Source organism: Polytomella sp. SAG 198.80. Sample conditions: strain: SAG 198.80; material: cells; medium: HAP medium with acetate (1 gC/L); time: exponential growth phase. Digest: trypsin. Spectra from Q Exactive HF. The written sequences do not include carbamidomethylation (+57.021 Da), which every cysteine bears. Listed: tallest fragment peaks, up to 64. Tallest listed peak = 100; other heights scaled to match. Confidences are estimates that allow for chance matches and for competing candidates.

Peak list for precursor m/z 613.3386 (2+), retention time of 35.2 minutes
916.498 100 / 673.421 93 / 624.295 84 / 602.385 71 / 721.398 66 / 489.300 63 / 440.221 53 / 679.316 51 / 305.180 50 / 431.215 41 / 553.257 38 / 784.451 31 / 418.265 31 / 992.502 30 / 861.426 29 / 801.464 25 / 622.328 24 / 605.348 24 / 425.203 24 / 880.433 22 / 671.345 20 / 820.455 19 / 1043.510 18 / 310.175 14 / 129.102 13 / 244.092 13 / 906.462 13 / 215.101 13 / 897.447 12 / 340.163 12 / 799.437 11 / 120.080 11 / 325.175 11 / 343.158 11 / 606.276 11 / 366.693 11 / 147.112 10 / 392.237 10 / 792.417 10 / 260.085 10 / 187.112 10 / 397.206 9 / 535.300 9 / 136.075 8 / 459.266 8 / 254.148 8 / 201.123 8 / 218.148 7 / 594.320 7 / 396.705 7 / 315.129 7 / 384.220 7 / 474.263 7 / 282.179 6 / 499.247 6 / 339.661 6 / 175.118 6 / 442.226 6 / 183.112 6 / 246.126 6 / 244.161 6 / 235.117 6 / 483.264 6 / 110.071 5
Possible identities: {"(-17.03)-QVVDQALAISAK": 0.99}
Modifications: cyclisation to pyroglutamate on the N-terminus
Elemental formula: C54H92N14O18
Calculated monoisotopic mass: 1224.6714 Da
Precursor error: -7.1 ppm
Bonds covered: 9 of 11
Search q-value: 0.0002
Measured neutral mass: 1224.663 Da
Interpreted peaks: 147.112 -> y1 | 218.148 -> y2 | 305.180 -> y3 | 418.265 -> y4 | 489.300 -> y5 | 602.385 -> y6 | 673.421 -> y7 | 916.498 -> y9 | 310.175 -> b3 | 425.203 -> b4 | 553.257 -> b5 | 624.295 -> b6 | 129.102 -> y1-H2O | 201.123 -> y2-NH3 | 784.451 -> y8-NH3 | 392.237 -> y8-H2O^2 | 183.112 -> a2 | 282.179 -> a3 | 397.206 -> a4 | 215.101 -> int VD | 244.092 -> int DQ | 315.129 -> int DQA | 343.158 -> int VDQ | 384.220 -> int QALA | 442.226 -> int VVDQ